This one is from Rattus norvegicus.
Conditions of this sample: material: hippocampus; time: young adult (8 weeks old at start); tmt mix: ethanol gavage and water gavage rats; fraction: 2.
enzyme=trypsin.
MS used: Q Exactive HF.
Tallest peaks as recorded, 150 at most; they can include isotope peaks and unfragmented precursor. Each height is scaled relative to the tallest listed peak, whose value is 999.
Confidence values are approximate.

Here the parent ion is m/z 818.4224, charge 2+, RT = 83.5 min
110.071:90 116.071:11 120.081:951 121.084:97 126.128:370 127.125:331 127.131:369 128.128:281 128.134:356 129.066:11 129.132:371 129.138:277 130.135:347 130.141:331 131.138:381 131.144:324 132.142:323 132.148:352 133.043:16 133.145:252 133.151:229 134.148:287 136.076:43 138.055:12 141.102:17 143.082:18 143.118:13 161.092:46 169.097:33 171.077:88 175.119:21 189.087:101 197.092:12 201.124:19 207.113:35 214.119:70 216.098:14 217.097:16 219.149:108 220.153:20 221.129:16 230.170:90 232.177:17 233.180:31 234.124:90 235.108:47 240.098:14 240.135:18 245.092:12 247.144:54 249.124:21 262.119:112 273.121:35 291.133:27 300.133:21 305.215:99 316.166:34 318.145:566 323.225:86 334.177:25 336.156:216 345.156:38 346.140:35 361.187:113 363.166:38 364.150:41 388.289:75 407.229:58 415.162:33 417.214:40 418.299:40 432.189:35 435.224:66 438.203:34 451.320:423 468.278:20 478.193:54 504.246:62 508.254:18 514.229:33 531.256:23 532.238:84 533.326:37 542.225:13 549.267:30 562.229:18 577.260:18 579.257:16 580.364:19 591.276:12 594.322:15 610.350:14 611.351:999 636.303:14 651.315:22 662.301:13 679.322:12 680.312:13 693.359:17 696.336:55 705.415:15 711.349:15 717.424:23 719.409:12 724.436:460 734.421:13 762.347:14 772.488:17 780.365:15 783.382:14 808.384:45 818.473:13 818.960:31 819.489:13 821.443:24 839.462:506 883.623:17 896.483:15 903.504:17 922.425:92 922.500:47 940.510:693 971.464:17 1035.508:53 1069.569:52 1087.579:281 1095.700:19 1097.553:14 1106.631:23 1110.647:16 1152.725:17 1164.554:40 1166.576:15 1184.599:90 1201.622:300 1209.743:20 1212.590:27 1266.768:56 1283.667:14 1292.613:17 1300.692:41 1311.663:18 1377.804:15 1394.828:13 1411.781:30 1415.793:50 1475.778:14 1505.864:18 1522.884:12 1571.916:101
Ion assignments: 451.320 -> y1 +K[+304.2071] | 611.351 -> y2 +C[+57.0215] | 724.436 -> y3 +I | 839.462 -> y4 +D | 940.510 -> y5 +T | 1087.579 -> y6 +F | 1201.622 -> y7 +N | 1300.692 -> y8 +V | 189.087 -> b2 +TS | 336.156 -> b3 +F | 435.224 -> b4 +V | 549.267 -> b5 +N | 696.336 -> b6 +F | 594.322 -> y2-NH3 | 922.500 -> y5-H2O | 1069.569 -> y6-H2O | 1184.599 -> y7-NH3 | 1283.667 -> y8-NH3 | 171.077 -> b2-H2O | 318.145 -> b3-H2O | 417.214 -> b4-H2O | 531.256 -> b5-H2O | 532.238 -> b5-NH3 | 161.092 -> a2 | 407.229 -> a4 | 207.113 -> internal SF-CO | 214.119 -> internal VN | 217.097 -> internal SF-H2O | 219.149 -> internal FV-CO | 221.129 -> internal FT-CO | 234.124 -> internal NF-CO | 235.108 -> internal SF | 247.144 -> internal FV | 249.124 -> internal FT | 262.119 -> internal NF | 316.166 -> internal SFV-H2O | 334.177 -> internal SFV | 345.156 -> internal NFT-H2O | 346.140 -> internal FTD-H2O | 361.187 -> internal FVN | 363.166 -> internal NFT | 364.150 -> internal FTD | 478.193 -> internal NFTD | 508.254 -> internal FVNF | 120.081 -> imm(F) | 133.043 -> imm(C(cam)) | 305.215 -> cleaved tag | 126.128 -> reporter ion | 127.125 -> reporter ion | 127.131 -> reporter ion | 128.128 -> reporter ion | 128.134 -> reporter ion | 129.132 -> reporter ion | 129.138 -> reporter ion | 130.135 -> reporter ion | 130.141 -> reporter ion | 131.138 -> reporter ion | 131.144 -> reporter ion | 132.142 -> reporter ion | 132.148 -> reporter ion | 133.145 -> reporter ion | 133.151 -> reporter ion | 134.148 -> reporter ion | 121.084 -> imm(F) 13C | 220.153 -> internal FV-CO 13C
Peptide call: TSFVNFTDIC[+57.0215]K[+304.2071], probability 0.99
Mods: carbamidomethylation on C10 and a TMTpro tag on K11 | Formula: C67[13C]7H115N15[15N]2O22S | Calculated monoisotopic mass: 1634.8299 Da | Intensity explained: 85% | Cleavages seen: 9 of 10 | Protein match: Eukaryotic translation initiation factor 2 subunit 2 (Eif2s2, A6KI11) | Protein positions: 217-227